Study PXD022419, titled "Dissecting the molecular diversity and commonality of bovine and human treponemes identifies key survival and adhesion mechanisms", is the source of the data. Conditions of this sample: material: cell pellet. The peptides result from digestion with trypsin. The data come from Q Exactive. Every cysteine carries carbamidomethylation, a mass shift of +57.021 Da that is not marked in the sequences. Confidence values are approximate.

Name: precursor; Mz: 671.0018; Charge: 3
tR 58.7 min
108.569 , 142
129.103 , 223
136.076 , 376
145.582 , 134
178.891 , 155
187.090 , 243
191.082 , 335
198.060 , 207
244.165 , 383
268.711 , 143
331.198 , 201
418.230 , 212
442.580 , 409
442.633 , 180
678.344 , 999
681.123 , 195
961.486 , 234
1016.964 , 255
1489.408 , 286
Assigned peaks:
y1-H2O 129.103
immonium Y 136.076
y2 244.165
y3 331.198
y4 418.230
y6 678.344
Call: MYNPSTGELLGAVPYSSPK (60%)
Measured neutral mass: 2009.984 Da